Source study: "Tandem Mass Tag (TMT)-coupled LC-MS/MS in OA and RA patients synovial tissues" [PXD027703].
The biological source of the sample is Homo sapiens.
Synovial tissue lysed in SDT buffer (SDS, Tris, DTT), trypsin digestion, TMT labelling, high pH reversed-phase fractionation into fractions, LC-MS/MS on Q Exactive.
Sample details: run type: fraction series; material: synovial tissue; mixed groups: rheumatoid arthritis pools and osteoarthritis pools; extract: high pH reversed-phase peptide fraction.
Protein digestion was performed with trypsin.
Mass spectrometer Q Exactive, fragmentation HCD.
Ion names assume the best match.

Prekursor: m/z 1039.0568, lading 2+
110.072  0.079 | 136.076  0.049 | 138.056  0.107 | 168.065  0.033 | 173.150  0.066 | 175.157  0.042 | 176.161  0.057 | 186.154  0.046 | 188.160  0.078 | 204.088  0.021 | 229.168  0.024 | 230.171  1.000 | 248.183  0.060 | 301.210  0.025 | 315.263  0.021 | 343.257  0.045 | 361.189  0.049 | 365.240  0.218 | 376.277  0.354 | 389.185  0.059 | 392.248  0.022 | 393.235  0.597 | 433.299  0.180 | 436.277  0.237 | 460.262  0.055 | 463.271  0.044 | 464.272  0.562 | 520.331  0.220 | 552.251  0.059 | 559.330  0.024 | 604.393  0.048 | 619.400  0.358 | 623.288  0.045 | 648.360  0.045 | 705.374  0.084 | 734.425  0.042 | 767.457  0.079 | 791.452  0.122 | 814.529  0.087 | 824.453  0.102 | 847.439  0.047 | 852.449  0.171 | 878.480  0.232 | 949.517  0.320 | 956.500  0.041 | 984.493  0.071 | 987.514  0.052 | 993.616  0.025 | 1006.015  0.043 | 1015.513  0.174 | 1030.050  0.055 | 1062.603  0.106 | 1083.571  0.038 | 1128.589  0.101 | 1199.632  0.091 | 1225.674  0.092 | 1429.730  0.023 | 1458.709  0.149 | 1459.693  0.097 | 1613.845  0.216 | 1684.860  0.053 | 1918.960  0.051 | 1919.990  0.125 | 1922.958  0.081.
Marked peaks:
m/z 376.277: y1 +K[+229.1629]
m/z 433.299: y2 +G
m/z 520.331: y3 +S
m/z 619.400: y4 +V
m/z 734.425: y5 +D
m/z 791.452: y6 +G
m/z 878.480: y7 +S
m/z 949.517: y8 +A
m/z 1062.603: y9 +I
m/z 1225.674: y10 +Y
m/z 1613.845: y14
m/z 393.235: b1 +[+229.1629]-Y
m/z 464.272: b2 +A
m/z 648.360: b4 +PS
m/z 705.374: b5 +G
m/z 852.449: b6 +F
m/z 1015.513: b7 +Y
m/z 1128.589: b8 +I
m/z 1199.632: b9 +A
m/z 1458.709: b12 +SGD
m/z 365.240: a1
m/z 436.277: a2
m/z 824.453: a6
m/z 987.514: a7
m/z 1030.050: prec-H2O++
m/z 389.185: int(PSGF)
m/z 552.251: int(PSGFY)
m/z 136.076: immonium Y
m/z 230.171: whole tag
Ranked matches:
1. [+229.1629]-YAPSGFYIASGDVSGK[+229.1629] 0.99
Mods: a TMT 6/10/11-plex tag on the N-terminus and a TMT 6/10/11-plex tag on K16
Mass error: +2.7 ppm
Matched intensity: 77%
Cleavages seen: 14 of 15
Protein match: WD repeat-containing protein 1 (WDR1, O75083)
Precursor neutral mass: 2076.099 Da
Residues the ladder does not order: P3-S4